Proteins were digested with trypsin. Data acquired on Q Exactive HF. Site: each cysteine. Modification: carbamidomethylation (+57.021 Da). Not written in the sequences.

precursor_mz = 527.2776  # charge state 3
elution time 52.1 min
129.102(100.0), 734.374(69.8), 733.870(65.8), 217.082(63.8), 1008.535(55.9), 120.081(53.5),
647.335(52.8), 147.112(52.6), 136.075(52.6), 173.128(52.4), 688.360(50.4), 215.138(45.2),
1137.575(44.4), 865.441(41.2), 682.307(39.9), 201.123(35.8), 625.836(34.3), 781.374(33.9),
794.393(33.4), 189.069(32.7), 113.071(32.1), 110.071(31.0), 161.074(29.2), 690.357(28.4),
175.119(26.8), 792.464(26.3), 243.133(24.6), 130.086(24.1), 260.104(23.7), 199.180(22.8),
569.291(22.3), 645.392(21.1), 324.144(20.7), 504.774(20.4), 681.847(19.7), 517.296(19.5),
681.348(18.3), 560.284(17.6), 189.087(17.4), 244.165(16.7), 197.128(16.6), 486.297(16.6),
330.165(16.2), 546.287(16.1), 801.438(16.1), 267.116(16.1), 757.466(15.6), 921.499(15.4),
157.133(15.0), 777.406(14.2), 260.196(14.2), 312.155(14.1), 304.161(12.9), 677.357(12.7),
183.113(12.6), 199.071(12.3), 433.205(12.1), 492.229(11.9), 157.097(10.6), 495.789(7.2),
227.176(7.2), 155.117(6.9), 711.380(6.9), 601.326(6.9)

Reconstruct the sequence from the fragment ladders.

Charge 3+ and m/z 527.2776 put the neutral mass of the precursor at 1578.811 Da.

From the C-terminus, the y series, with water plus one proton (19.018) as its origin:
y1 147.112: +128.094 = K
y2 260.196: +113.084 = L/I
y4 517.296: +257.100 = a mass that would fit A + W, or C(+57.02) + P, or E + Q
y5 645.392: +128.096 = K
y6 792.464: +147.072 = F
y7 921.499: +129.035 = E
y8 1008.535: +87.036 = S
y9 1137.575: +129.040 = E
What remains between the final y ion and the whole peptide (MH+)? 442.24 = a gap (residues unknown)

With a proton (1.007) as the starting point, the b ladder from the N-terminus reads:
b2 201.123: +200.116 = a mass that would fit L/I + S, or T + V
b3 330.165: +129.042 = E

Joining the ladders at b 330.165 and y 1137.575: 113.09 = L/I

Sequence with mass gaps: (200.116 Da)ELESEFK(257.100 Da)LK. Leu and Ile weigh the same, so both are written L.

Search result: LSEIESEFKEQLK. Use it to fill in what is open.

200.116 = LS (calculated 200.116)
257.100 = EQ (calculated 257.101)
Its calculated mass is 1578.814 Da, and the precursor gives 1578.811.

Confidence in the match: 99%
Peak annotations:
  147.112 y1
  260.196 y2
  517.296 y4
  645.392 y5
  792.464 y6
  921.499 y7
  1008.535 y8
  504.774 y8^2
  1137.575 y9
  569.291 y9^2
  625.836 y10^2
  690.357 y11^2
  733.870 y12^2
  201.123 b2
  330.165 b3
  129.102 y1-H2O
  130.086 y1-NH3
  560.284 y9-H2O^2
  681.348 y11-H2O^2
  681.847 y11-NH3^2
  183.113 b2-H2O
  312.155 b3-H2O
  173.128 a2
  120.081 imm. F
  734.374 y12^2 isotope
Further peaks fit a co-eluting peptide: GMAFTIEER (2+, m/z 527.25): y1 175.119, b2 189.069, b3 260.104, y2 304.161, y3 433.205, y4 546.287, y5 647.335, y7 865.441